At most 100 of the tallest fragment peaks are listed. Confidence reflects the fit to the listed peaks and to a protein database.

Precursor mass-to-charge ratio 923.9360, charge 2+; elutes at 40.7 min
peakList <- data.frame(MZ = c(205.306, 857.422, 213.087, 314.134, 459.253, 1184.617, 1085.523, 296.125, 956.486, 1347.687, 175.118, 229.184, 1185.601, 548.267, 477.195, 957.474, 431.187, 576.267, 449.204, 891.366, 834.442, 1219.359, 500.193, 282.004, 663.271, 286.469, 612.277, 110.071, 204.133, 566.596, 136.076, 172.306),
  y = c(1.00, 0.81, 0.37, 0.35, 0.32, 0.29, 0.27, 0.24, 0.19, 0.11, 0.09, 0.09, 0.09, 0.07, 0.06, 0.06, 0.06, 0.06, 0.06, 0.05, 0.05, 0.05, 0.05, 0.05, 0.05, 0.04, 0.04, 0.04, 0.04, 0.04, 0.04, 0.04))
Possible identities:
- ADPDTYVEVPWDNVAR, probability 0.90
Mods: none | Elemental formula: C82H119N21O28 | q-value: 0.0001 | From protein: Glutamine synthetase (glnA, Q05907) | Residues: 68-83 | Organism: Pyrococcus furiosus | Observed mass: 1845.857 Da
Ions assigned:
136.076 → immonium Y
175.118 → y1
296.125 → PDT-H2O internal
314.134 → PDT internal
477.195 → PDTY internal
500.193 → b5
576.267 → PDTYV internal
612.277 → PWDNV internal
663.271 → b6
857.422 → y7
891.366 → b8
956.486 → y8
1085.523 → y9
1184.617 → y10
1347.687 → y11

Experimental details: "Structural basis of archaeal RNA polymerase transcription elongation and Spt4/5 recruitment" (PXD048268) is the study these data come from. Sample: Pyrococcus furiosus. His-tag pulldown on MagneHis beads from lysed cells, acetone precipitation, SDS-PAGE with 23 gel slices, in-gel trypsin digestion, C18 nanoLC, Q Exactive HF DDA Top30; Mascot-merged results per lane. Enzyme used for proteolysis: trypsin. Tandem mass spectra were obtained on Q Exactive HF.